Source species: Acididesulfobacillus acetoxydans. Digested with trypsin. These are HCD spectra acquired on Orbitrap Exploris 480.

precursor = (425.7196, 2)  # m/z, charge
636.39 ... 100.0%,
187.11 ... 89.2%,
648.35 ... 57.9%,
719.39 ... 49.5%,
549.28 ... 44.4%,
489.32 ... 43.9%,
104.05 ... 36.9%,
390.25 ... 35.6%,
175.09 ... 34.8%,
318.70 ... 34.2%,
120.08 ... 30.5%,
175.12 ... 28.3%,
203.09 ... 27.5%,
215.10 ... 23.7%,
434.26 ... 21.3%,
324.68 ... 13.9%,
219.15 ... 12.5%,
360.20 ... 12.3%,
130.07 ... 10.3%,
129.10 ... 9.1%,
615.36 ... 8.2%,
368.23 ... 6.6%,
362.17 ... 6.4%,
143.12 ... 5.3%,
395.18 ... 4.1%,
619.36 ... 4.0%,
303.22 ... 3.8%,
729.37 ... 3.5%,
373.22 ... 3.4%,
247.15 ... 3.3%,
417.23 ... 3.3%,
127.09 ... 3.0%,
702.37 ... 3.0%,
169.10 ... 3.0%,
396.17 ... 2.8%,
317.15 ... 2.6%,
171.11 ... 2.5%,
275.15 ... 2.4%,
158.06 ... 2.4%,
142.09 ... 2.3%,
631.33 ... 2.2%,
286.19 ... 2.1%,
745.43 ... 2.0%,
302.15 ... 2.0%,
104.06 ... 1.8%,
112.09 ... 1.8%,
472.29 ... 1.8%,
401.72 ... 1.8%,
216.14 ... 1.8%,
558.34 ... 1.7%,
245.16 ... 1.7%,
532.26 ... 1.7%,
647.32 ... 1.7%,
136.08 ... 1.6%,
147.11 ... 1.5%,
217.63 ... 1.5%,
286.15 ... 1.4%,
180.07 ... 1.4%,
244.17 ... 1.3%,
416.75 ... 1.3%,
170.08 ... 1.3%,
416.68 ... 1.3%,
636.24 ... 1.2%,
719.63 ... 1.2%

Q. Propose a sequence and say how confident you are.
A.
#1 MAVDMKR (confident, 99%)

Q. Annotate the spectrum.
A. internal VD-CO (187.11), y5 (648.35), y6 (719.39), y4 (549.28), immonium M (104.05), a2 (175.09), y1 (175.12), b2 (203.09), internal VD (215.10), y3 (434.26), y5++ (324.68), y6++ (360.20), internal AV-CO (143.12), y2 (303.22), y3-NH3 (417.23), y6-NH3 (702.37), internal AV (171.11), y4++ (275.15), y5-NH3 (631.33), y2-NH3 (286.19), b3 (302.15), immonium R-NH3 (112.09), y4-NH3 (532.26)

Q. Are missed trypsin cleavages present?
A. 1, located after K6.

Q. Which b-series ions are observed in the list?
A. b2 and b3.